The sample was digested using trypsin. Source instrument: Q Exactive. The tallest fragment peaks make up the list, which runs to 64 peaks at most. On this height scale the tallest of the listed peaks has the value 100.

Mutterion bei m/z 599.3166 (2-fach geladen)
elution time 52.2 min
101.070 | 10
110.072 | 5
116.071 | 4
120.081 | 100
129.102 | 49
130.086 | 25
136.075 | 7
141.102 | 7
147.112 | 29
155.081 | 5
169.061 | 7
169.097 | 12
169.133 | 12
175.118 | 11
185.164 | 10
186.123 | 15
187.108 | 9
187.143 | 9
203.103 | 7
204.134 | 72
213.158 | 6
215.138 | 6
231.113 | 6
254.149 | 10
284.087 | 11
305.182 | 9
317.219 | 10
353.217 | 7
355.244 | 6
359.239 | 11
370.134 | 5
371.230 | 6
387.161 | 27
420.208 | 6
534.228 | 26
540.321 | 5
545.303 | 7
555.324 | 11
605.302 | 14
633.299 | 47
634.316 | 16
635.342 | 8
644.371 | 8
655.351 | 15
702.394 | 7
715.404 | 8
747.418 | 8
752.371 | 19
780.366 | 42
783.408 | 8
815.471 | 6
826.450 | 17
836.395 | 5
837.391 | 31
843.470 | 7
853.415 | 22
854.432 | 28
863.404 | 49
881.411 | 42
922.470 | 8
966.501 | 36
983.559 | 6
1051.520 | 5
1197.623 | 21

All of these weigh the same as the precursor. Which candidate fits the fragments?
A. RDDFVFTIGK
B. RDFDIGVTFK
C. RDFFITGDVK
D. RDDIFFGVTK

A. Matched b and y ions per candidate: 9 for A, 3 for B, 2 for C and 3 for D.

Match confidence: very high
Peak identities: 147.112 y1; 204.134 y2; 317.219 y3; 387.161 b3; 534.228 b4; 633.299 b5; 780.366 b6; 881.411 b7; 1051.520 b9; 129.102 y1-H2O; 130.086 y1-NH3; 186.123 y2-H2O; 187.108 y2-NH3; 370.134 b3-NH3; 863.404 b7-H2O; 605.302 a5; 752.371 a6; 853.415 a7; 1197.623 p; 187.143 internal TI-CO; 215.138 internal TI; 120.081 immonium F
Likely interfering peptide: RVVGQDQAVQAVADAIR/3 at m/z 599.33, with 175.118 y1; 355.244 b3; 359.239 y3; 540.321 b5; 545.303 y5; 644.371 y6; 655.351 b6; 715.404 y7; 783.408 b7; 843.470 y8